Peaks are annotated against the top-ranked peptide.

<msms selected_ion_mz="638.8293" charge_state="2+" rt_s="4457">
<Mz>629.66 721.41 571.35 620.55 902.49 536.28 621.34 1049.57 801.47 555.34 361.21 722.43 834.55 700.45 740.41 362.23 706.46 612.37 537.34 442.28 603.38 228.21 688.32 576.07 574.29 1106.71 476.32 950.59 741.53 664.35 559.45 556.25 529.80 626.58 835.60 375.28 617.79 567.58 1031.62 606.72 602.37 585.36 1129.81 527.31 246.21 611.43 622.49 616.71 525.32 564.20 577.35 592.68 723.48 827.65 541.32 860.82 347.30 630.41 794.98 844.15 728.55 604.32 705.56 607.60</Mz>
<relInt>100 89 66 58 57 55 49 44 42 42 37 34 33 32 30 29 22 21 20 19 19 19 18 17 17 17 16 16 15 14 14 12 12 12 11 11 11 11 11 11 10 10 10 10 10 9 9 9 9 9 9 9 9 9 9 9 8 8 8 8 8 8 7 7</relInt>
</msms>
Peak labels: y2 +AR at 246.21; y3 +D at 361.21; y5 +PI at 571.35; y6 +E at 700.45; y7 +T at 801.47; y8 +T at 902.49; y9 +F at 1049.57; y9 2+ at 525.32; y10 +G at 1106.71; b2 +(+57.02)-IG at 228.21; b3 +F at 375.28; b4 +T at 476.32; b5 +T at 577.35; b6 +E at 706.46; b9 +PID at 1031.62; b6-H2O at 688.32; a3 at 347.30; precursor-H2O 2+ at 629.66
Call: (+57.02)-IGFTTEPIDAR
Match confidence: 0.80
Neutral mass: 1275.644 Da

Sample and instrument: Taxon: Staphylococcus aureus subsp. aureus str. Newman. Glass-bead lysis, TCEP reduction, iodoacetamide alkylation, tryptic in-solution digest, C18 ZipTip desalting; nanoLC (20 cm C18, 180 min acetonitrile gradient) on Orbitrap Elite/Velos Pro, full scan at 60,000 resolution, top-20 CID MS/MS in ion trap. Conditions of this sample: strain: Newman; material: cells; medium: chemically defined medium without methionine; treatment: methionine addition after methionine deprivation; dose: 10 mM methionine; time: 60 min after methionine addition; method: Orbitrap Elite, label-free. Peptides were produced with trypsin as the protease. Peptides were fragmented with CID. Low-resolution MS/MS; allow 0.5 m/z on fragment masses.